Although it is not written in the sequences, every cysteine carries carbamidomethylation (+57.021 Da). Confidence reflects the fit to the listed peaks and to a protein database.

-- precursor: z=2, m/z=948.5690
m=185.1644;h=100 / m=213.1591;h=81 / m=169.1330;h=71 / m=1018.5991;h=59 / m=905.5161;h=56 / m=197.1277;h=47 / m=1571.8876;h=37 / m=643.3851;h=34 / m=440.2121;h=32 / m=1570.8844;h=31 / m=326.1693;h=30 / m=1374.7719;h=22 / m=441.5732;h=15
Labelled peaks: 643.3851 y6, 905.5161 y8, 1018.5991 y9, 1374.7719 y12, 1570.8844 y14, 213.1591 b2, 185.1644 a2, 169.1330 internal PV-CO, 197.1277 internal PV, 326.1693 internal PVE, 440.2121 internal PVEN, 1571.8876 y14+i
Possible identities:
#1 VLLPVENILYVGALLNR [90%]
Chemical formula: C89H150N22O23; Calculated monoisotopic mass: 1895.1244 Da; Backbone bonds with an ion: 6 of 16; Order not fixed by the main ion series: V1-L2, P4-V5, E6-I8, Y10-V11, G12-R17

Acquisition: Biological source: Rattus norvegicus. Sample conditions: method: nanoLC-MS/MS, data-dependent acquisition, label-free. The sample was digested using trypsin.